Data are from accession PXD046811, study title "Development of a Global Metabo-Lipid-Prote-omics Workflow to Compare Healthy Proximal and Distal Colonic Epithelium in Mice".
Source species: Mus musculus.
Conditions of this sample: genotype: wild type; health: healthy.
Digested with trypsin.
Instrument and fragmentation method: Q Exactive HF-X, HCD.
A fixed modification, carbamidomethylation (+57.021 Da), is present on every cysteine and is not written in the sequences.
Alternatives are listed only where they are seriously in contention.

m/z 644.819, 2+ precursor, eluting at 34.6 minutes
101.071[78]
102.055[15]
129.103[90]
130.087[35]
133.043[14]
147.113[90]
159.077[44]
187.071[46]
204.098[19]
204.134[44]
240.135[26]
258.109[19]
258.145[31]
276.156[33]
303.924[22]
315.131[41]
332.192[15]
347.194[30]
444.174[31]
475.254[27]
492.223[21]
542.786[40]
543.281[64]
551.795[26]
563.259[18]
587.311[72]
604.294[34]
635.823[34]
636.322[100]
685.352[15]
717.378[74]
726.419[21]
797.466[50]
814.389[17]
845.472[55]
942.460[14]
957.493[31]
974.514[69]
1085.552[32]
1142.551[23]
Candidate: DAQEKLEQAEK
Estimated probability: 90%
Modified residues: none; Formula: C53H89N15O22; Bond coverage: 10 of 10; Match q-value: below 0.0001; Taxon: Mus musculus; Observed mass: 1287.623 Da
Assignments:
101.071[78] "imm(Q)"
102.055[15] "imm(E)"
129.103[90] "y1-H2O"
130.087[35] "y1-NH3"
133.043[14] "n/a"
147.113[90] "y1"
159.077[44] "a2"
187.071[46] "b2"
204.098[19] "n/a"
204.134[44] "n/a"
240.135[26] "n/a"
258.109[19] "int. QE"
258.145[31] "y2-H2O"
276.156[33] "y2"
303.924[22] "n/a"
315.131[41] "b3"
332.192[15] "n/a"
347.194[30] "y3"
444.174[31] "b4"
475.254[27] "y4"
492.223[21] "n/a"
542.786[40] "y9-H2O 2+"
543.281[64] "y9-NH3 2+"
551.795[26] "y9 2+"
563.259[18] "b10-NH3 2+"
587.311[72] "y10 2+"
604.294[34] "y5"
635.823[34] "precursor-H2O 2+"
636.322[100] "n/a"
685.352[15] "b6"
717.378[74] "y6"
726.419[21] "n/a"
797.466[50] "n/a"
814.389[17] "b7"
845.472[55] "y7"
942.460[14] "b8"
957.493[31] "y8-NH3"
974.514[69] "y8"
1085.552[32] "y9-NH3"
1142.551[23] "b10"